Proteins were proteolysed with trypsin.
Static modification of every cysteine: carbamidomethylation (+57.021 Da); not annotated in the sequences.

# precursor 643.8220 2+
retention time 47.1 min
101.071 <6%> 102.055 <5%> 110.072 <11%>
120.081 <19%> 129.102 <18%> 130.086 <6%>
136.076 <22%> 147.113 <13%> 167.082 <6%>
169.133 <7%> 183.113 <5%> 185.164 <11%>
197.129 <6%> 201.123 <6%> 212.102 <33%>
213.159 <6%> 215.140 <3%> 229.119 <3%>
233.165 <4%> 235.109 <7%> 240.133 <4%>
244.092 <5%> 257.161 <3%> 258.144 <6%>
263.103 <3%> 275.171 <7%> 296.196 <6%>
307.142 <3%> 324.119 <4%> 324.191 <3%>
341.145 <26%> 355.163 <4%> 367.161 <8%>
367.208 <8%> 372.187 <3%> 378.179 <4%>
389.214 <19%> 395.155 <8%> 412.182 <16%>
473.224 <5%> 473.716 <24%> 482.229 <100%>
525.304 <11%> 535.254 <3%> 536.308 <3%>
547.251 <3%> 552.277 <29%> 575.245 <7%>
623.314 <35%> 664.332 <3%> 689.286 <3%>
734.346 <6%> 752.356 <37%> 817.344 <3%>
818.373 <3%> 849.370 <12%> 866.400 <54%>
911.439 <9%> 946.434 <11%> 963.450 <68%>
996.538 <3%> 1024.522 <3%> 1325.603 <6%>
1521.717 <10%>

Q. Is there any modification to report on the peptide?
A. The answer is yes: cyclisation to pyroglutamate on the N-terminus.

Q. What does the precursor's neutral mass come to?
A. Evaluating 2 × (m/z − 1.00728) gives 1285.629 Da.

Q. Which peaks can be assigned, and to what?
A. 101.071 is imm(Q), 102.055 is imm(E), 129.102 is y1-H2O+, 130.086 is y1-NH3+, 136.076 is imm(Y), 147.113 is y1+, 183.113 is a2+, 185.164 is VI-CO internal, 212.102 is PN internal, 213.159 is VI internal, 235.109 is AY internal, 244.092 is NE internal, 257.161 is y2-H2O+, 258.144 is y2-NH3+, 275.171 is y2+, 296.196 is a3+, 324.191 is b3+, 341.145 is PNE internal, 372.187 is y3-NH3+, 389.214 is y3+, 412.182 is PNEA internal, 473.224 is y8-H2O++, 473.716 is y8-NH3++, 482.229 is y8++, 535.254 is y4-NH3+, 552.277 is y4+, 575.245 is PNEAY internal, 623.314 is y5+, 664.332 is b6+, 689.286 is PNEAYN internal, 734.346 is y6-H2O+, 752.356 is y6+, 849.370 is y7-NH3+, 866.400 is y7+, 963.450 is y8+

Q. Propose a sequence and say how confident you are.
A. [-17.0265]-QVIPNEAYNQK, firm

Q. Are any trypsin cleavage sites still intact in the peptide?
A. No missed cleavages.

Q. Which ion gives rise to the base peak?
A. m/z 482.229 represents y8++, namely the last 8 residues (PNEAYNQK), charge 2+.

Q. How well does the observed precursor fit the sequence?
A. The theoretical m/z is 643.8224, which gives an error of -0.6 ppm.